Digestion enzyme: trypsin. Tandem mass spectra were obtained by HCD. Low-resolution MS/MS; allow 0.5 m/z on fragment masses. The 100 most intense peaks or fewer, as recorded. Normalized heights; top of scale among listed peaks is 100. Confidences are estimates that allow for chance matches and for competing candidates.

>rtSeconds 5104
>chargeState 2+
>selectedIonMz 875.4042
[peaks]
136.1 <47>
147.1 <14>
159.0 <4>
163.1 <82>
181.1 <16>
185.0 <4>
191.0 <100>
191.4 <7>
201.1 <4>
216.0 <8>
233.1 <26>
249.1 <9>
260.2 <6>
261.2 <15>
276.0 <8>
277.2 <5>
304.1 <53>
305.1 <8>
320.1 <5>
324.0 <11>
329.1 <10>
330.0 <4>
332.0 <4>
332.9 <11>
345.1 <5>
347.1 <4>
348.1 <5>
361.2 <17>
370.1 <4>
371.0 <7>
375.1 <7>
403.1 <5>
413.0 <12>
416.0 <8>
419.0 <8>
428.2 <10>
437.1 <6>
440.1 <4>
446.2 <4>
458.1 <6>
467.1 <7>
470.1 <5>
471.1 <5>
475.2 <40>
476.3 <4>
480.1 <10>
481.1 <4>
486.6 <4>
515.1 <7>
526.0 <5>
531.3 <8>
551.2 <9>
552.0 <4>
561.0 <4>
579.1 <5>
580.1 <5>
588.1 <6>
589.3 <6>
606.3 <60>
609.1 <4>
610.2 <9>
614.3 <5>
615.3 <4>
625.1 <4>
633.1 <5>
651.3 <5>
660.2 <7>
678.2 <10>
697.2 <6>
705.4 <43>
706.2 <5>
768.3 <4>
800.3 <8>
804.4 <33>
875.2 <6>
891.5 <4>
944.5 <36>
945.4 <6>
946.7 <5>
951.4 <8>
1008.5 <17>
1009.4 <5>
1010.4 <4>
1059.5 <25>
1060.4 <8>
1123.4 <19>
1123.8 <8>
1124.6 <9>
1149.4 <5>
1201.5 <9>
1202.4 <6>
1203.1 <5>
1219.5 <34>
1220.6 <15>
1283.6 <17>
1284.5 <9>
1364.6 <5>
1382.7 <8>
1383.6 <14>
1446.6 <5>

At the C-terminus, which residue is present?
Lysine [K].

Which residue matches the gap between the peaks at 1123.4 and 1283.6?
Spacing 160.2 -> cysteine (C) with carbamidomethylation, residue mass 160.0.

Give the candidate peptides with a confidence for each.
[Carbamyl]-FLYC[Carbamidomethyl]DGM[Oxidation]VVMNTLK
Estimated confidence: 90%

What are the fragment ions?
136.1 = Imm-Y; 147.1 = y1; 163.1 = a1; 191.0 = b1; 260.2 = y2; 276.0 = a2; 304.1 = b2; 361.2 = y3; 467.1 = b3; 475.2 = y4; 606.3 = y5; 610.2 = b4-NH3; 705.4 = y6; 706.2 = y6 iso1; 804.4 = y7; 951.4 = y8; 1008.5 = y9; 1009.4 = y9 iso1; 1123.4 = y10; 1283.6 = y11; 1284.5 = y11 iso1; 1446.6 = y12

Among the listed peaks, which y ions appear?
y1, y2, y3, y4, y5, y6, y7, y8, y9, y10, y11 and y12.

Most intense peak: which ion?
That's b1 at m/z 191.0, in other words the first residue (F), charge 1+.

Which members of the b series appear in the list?
b1, b2 and b3.